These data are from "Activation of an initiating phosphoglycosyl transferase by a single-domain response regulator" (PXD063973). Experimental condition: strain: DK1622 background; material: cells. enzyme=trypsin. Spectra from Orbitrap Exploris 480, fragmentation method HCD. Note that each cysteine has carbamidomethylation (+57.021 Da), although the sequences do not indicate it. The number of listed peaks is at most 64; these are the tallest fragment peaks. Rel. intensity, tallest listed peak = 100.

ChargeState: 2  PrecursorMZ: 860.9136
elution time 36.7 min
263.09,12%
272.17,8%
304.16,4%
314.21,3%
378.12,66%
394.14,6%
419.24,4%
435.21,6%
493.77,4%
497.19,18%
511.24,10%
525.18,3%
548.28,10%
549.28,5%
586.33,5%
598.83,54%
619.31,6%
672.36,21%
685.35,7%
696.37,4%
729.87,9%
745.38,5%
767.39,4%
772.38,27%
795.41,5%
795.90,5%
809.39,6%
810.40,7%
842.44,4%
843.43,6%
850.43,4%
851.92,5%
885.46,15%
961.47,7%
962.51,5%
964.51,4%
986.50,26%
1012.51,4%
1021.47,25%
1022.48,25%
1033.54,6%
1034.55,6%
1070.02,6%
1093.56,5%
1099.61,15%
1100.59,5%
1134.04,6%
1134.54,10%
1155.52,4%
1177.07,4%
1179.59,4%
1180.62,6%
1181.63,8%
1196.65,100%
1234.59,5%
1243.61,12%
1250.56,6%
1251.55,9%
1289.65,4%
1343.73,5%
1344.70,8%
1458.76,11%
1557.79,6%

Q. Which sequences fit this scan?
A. MMDFPLTLSHLMER
Assignment confidence: 0.99
Alternatives: none in contention

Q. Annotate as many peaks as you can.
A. {"y2+": 304.16, "y3+": 435.21, "y4+": 548.28, "y5+": 685.35, "y6+": 772.38, "y7+": 885.46, "y8+": 986.50, "y8++": 493.77, "y9+": 1099.61, "y10+": 1196.65, "y10++": 598.83, "y11+": 1343.73, "y11++": 672.36, "y12+": 1458.76, "y12++": 729.87, "b2+": 263.09, "b3+": 378.12, "b4+": 525.18, "b10-H2O+": 1155.52, "a4+": 497.19, "parent-H2O++": 851.92, "MDF internal": 394.14}
Probably co-isolated: LVMAPEHAIAFFGGDPDNFEFPR, charge 3, m/z 859.75; its peaks: y2+ 272.17, y3+ 419.24, y6+ 809.39, y8+ 1021.47, b11+ 1180.62